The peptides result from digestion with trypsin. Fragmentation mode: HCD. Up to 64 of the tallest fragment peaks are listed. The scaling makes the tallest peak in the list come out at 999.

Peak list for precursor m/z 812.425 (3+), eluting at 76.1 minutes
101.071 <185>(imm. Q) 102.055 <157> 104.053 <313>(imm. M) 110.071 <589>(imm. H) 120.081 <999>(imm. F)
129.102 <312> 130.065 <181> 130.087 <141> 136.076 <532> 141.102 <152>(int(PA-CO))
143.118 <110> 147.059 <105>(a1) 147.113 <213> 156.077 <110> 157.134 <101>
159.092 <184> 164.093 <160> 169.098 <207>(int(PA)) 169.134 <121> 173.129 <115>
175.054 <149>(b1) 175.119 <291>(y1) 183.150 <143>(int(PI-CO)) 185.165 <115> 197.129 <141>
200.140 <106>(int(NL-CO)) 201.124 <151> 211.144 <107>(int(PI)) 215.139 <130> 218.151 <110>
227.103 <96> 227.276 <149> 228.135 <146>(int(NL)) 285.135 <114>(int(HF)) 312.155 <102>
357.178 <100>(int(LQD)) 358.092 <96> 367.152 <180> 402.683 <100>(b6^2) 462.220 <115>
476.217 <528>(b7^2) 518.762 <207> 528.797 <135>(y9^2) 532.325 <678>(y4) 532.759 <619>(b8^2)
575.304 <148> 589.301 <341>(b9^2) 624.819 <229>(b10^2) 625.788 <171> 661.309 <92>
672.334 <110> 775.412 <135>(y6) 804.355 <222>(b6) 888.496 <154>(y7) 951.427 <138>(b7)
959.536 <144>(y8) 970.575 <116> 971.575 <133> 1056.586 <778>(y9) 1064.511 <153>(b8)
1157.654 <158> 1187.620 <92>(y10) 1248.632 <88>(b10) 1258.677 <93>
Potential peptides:
#1 [+43.0058]-MNLQHHFLIAMPALQDPIFR (good)
Modified residues: carbamylation on the N-terminus
Elemental formula: C111H171N31O27S2
Cleavages seen: 12 of 19
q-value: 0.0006
Stretches of unproven order: N2-H6, Q15-D16, P17-F19